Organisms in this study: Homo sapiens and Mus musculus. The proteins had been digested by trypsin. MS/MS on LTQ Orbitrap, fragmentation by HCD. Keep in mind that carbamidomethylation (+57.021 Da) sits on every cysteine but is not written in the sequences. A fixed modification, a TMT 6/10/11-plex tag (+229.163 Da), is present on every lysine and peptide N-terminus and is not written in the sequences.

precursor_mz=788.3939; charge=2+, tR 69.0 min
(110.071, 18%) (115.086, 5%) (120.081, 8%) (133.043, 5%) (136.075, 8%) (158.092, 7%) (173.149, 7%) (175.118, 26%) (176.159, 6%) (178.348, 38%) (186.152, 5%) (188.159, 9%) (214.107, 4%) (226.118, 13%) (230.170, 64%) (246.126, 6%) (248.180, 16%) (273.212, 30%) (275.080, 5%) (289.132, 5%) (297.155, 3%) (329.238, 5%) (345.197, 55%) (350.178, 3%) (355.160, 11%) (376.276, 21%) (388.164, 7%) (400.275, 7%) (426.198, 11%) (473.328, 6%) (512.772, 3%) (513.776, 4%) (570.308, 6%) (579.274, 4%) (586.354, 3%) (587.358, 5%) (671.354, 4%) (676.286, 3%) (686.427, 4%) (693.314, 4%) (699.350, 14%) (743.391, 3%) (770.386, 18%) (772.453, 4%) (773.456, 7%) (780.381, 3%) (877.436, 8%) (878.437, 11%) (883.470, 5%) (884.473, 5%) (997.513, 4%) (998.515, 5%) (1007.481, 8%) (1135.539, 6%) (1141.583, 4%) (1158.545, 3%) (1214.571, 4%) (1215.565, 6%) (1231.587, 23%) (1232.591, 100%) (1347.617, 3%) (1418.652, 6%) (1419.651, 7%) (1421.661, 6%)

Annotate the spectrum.
- y1, 175.118
- y4, 579.274
- y5, 693.314
- y7, 877.436
- y10, 1231.587
- b1, 345.197
- b3, 570.308
- b4, 699.350
- b5, 770.386
- b6, 883.470
- b7, 997.513
- y1-17, 158.092
- y2-17, 289.132
- y5-17, 676.286
- y10-17, 1214.571
- a4, 671.354
- internal PQE, 355.160
- internal INC, 388.164
- internal PQEA, 426.198
- imm(C(cam)), 133.043
- intact tag, 230.170
- b6 13C, 884.473
- y10-17 13C, 1215.565

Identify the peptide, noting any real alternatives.
DPQEAINCLMR
Confidence: very high